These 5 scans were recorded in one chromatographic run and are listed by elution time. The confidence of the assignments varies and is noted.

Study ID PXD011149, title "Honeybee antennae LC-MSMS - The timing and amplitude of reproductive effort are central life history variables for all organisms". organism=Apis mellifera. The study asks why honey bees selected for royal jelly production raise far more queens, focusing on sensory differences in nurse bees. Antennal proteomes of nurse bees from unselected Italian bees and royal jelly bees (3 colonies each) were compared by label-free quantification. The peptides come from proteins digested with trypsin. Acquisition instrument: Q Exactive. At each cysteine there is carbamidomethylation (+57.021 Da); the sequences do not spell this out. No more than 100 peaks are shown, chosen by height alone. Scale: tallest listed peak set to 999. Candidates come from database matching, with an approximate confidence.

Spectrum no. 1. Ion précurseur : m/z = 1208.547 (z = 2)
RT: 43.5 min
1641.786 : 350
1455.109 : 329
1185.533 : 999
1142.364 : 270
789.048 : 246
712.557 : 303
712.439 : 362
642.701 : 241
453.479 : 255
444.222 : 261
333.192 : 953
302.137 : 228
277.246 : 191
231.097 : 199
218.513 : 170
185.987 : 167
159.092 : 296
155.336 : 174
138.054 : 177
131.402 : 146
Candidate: TESTQNDLNEVHNEEITEWK
ID confidence: 60%
Observed mass: 2415.079 Da
Interpreted peaks: 333.192 -> y2; 1185.533 -> y9; 231.097 -> b2; 444.222 -> y3-18; 159.092 -> imm W

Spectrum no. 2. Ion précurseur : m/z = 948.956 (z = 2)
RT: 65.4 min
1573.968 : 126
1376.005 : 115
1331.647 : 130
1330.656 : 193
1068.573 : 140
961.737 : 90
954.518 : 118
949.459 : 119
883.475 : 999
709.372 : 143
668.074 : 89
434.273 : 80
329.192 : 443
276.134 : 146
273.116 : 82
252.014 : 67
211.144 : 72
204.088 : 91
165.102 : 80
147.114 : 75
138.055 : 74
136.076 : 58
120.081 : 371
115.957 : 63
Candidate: FQQYFDNAPLMNVPGR
ID confidence: 90%
PTMs: none; Matched intensity: 64%; Backbone bonds with an ion: 5 of 15; Observed mass: 1895.897 Da
Interpreted peaks: 329.192 -> y3; 883.475 -> y8; 954.518 -> y9; 1330.656 -> y12; 276.134 -> b2; 211.144 -> internal PL; 120.081 -> imm F; 136.076 -> imm Y; 1331.647 -> y12 iso1

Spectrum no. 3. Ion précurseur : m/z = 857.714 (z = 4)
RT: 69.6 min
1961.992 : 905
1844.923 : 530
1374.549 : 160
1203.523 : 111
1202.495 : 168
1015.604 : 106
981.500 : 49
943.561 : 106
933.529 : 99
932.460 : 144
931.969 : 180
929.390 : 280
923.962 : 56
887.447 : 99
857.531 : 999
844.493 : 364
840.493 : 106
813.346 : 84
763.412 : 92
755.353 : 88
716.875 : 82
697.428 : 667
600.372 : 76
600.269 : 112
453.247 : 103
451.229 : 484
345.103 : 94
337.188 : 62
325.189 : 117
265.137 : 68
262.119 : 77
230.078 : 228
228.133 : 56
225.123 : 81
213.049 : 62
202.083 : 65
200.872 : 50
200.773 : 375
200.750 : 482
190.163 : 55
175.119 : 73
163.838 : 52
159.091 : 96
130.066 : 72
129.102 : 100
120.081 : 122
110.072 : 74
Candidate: IRQEVHAVGPEGGTVSSSAVPQVQAVFPPAALTK
ID confidence: 60%
Observed mass: 3426.827 Da
Interpreted peaks: 600.372 -> y6; 697.428 -> y7; 844.493 -> y8; 943.561 -> y9; 763.412 -> b6; 933.529 -> b8; 931.969 -> b19^2+; 1961.992 -> b20; 981.500 -> b20^2+; 129.102 -> y1-18; 887.447 -> b18-18^2+; 1844.923 -> b19-18; 228.133 -> internal QV; 325.189 -> internal VPQ; 337.188 -> internal PPAA; 453.247 -> internal PQVQ; 110.072 -> imm H; 120.081 -> imm F

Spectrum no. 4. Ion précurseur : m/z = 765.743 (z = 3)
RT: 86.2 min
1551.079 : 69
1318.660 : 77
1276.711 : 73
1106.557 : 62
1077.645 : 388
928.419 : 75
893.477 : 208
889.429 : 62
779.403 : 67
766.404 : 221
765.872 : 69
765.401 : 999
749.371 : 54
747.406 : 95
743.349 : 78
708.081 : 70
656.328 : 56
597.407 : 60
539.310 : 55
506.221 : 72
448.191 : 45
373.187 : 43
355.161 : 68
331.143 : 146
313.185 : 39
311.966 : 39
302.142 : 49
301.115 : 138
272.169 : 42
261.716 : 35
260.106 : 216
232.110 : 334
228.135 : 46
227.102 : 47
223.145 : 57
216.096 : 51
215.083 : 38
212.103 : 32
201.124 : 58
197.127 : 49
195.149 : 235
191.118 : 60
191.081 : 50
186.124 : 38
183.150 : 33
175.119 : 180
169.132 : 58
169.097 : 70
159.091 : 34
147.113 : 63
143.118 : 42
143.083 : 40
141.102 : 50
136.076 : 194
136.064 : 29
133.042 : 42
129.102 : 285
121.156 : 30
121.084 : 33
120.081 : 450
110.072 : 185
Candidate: CVAFQDINAQAPVHFLVIPR
ID confidence: 90%
PTMs: only the fixed ones; Matched intensity: 31%; Backbone bonds with an ion: 6 of 19; Protein's organism: Apis mellifera; Observed mass: 2294.207 Da
Interpreted peaks: 175.119 -> y1; 272.169 -> y2; 597.407 -> y5; 1077.645 -> y9; 260.106 -> b2; 331.143 -> b3; 133.042 -> a1; 232.110 -> a2; 110.072 -> imm H; 120.081 -> imm F; 121.084 -> imm F iso1

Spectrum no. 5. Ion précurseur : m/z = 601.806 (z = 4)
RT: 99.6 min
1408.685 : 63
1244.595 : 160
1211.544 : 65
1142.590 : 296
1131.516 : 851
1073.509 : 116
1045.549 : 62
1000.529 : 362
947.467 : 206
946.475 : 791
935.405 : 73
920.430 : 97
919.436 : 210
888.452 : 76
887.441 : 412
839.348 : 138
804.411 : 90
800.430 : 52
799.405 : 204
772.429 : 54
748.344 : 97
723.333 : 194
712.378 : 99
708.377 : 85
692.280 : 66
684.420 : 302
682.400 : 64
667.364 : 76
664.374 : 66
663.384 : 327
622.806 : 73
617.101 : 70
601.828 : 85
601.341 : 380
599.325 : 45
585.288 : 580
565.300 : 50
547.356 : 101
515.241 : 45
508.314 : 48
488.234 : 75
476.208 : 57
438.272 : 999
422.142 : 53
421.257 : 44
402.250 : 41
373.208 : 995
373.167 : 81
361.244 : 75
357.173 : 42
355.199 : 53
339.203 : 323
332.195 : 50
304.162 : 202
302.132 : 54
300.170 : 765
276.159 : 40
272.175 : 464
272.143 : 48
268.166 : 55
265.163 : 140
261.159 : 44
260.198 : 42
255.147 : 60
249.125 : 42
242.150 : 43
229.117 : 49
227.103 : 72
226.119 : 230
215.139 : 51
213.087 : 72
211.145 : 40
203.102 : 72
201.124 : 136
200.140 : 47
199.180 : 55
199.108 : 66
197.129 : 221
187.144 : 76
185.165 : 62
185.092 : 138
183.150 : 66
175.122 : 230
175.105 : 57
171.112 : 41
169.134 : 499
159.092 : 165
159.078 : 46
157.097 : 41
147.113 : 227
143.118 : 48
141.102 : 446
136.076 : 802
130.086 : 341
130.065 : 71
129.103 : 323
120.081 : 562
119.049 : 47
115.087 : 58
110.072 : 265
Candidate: IWIPVYGIHHDPDIYPDPEK
ID confidence: 90%
PTMs: none; Matched intensity: 30%; Backbone bonds with an ion: 9 of 19; Protein's organism: Apis mellifera; Observed mass: 2403.195 Da
Interpreted peaks: 147.113 -> y1; 276.159 -> y2; 373.208 -> y3; 488.234 -> y4; 585.288 -> y5; 748.344 -> y6; 1073.509 -> y9; 300.170 -> b2; 772.429 -> b6; 129.103 -> y1-18; 130.086 -> y1-17; 355.199 -> y3-18; 272.175 -> a2; 110.072 -> imm H; 136.076 -> imm Y; 159.092 -> imm W